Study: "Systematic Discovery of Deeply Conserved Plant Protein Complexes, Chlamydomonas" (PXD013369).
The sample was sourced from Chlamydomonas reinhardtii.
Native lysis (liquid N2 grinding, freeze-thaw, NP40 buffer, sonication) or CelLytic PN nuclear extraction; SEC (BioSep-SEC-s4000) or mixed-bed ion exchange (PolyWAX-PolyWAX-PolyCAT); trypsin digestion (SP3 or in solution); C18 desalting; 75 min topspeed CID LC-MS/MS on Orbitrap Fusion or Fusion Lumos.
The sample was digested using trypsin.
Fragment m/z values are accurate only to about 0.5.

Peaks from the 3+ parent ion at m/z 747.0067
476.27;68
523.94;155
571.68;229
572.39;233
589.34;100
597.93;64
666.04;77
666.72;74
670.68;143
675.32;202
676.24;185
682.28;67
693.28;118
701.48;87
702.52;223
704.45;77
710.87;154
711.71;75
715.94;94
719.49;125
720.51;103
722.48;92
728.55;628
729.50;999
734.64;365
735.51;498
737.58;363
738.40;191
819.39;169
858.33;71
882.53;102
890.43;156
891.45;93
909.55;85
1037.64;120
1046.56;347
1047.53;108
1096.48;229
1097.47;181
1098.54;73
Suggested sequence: YHDGQQEWGTFADDLSTLR
Conf.: 99%
Modifications: none | Error: +0.2 ppm | Source protein: Uncharacterized protein (CHLRE_03g162150v5, A0A2K3DWH3) | Location: 1332-1350 | Protein's organism: Chlamydomonas reinhardtii | Order not fixed by the main ion series: Y1-Q6, W8-T10, S16-R19
Labelled peaks:
476.27;68 "y(4)"
523.94;155 "?"
571.68;229 "?"
572.39;233 "y(5)-NH3"
589.34;100 "y(5)"
597.93;64 "?"
666.04;77 "?"
666.72;74 "?"
670.68;143 "?"
675.32;202 "b(11)^2+"
676.24;185 "?"
682.28;67 "y(12)-H2O^2+"
693.28;118 "?"
701.48;87 "?"
702.52;223 "?"
704.45;77 "y(6)"
710.87;154 "b(12)^2+"
711.71;75 "?"
715.94;94 "?"
719.49;125 "?"
720.51;103 "?"
722.48;92 "?"
728.55;628 "?"
729.50;999 "b(6)"
734.64;365 "?"
735.51;498 "?"
737.58;363 "?"
738.40;191 "?"
819.39;169 "y(7)"
858.33;71 "b(7)"
882.53;102 "b(15)^2+"
890.43;156 "y(8)"
891.45;93 "y(8) M+1"
909.55;85 "?"
1037.64;120 "y(9)"
1046.56;347 "?"
1047.53;108 "?"
1096.48;229 "?"
1097.47;181 "?"
1098.54;73 "?"